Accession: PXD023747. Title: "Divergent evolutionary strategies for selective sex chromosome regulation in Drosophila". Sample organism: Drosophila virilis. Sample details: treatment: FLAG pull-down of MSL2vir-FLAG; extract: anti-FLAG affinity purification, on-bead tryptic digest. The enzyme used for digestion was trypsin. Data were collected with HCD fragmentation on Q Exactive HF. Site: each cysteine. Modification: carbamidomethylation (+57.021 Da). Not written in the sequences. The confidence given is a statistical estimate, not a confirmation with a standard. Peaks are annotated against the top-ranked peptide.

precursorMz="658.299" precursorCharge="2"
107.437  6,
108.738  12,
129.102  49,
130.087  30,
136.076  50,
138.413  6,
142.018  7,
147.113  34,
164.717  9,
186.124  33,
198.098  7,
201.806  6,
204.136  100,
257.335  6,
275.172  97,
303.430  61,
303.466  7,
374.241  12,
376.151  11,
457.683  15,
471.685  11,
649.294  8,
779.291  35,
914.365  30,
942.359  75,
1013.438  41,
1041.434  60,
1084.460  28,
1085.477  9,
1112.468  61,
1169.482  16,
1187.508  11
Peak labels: y2+ at 204.136, y3+ at 275.172, b7+ at 942.359, b9+ at 1112.468, b8+ at 1041.434, immonium Y at 136.076, y1-H2O+ at 129.102, a8+ at 1013.438, b6+ at 779.291, y1+ at 147.113, y2-H2O+ at 186.124, a7+ at 914.365, y1-NH3+ at 130.087, b10+ at 1169.482, y4+ at 374.241, b7++ at 471.685, prec-H2O++ at 649.294
Assignment: NSRCTCYVAGK
Confidence: very high
Modified residues: only the fixed ones
Elemental formula: C52H86N18O18S2
Calculated monoisotopic mass: 1314.5809 Da
Explained intensity: 79%
Bonds covered: 5 of 10
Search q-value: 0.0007